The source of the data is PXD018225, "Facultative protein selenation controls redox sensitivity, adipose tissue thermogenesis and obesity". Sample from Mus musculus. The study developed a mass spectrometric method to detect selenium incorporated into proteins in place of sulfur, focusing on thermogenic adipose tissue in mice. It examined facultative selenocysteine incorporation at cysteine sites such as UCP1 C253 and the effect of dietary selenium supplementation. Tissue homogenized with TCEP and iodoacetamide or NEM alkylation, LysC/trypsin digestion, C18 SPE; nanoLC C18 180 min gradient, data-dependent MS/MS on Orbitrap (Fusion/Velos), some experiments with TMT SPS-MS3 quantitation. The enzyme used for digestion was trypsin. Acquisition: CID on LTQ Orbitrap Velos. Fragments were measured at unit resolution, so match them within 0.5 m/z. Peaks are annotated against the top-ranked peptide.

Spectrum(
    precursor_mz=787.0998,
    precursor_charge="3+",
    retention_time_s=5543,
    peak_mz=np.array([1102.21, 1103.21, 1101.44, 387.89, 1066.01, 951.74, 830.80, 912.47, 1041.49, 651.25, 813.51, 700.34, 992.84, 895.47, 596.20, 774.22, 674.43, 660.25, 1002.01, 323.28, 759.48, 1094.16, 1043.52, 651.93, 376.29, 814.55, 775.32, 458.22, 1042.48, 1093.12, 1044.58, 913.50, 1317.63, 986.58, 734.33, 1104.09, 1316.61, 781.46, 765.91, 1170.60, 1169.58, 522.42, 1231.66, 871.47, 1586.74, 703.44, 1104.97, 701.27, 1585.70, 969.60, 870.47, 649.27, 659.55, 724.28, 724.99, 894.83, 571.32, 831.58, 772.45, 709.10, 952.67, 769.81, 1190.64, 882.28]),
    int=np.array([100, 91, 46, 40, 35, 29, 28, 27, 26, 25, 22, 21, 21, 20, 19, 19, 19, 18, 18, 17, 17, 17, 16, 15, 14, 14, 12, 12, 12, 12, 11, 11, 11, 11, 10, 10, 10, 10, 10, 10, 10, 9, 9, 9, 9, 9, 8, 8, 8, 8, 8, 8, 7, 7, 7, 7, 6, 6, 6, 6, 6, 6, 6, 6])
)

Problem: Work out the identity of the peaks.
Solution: y1 376.29 | y3++ 323.28 | y4++ 387.89 | y6 986.58 | y7 1043.52 | y7++ 522.42 | y8 1190.64 | y8++ 596.20 | y9++ 660.25 | y10++ 724.28 | y11++ 774.22 | y12++ 830.80 | y13++ 894.83 | y14++ 951.74 | b1 458.22 | b2 571.32 | b3 700.34 | b4 813.51 | b5 912.47 | b6 1041.49 | b7 1169.58 | b8 1316.61 | b11 1585.70 | b14++ 992.84 | y5-H2O 871.47 | y6-NH3 969.60 | precursor-H2O+++ 781.46 | b3 isotope 701.27 | b4 isotope 814.55 | b5 isotope 913.50 | b6 isotope 1042.48 | y7 isotope 1044.58 | b11 isotope 1586.74

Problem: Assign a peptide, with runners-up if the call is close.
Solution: (tmt)-C(nem)LELVEQFGPDELRK(tmt)
Confidence: 0.99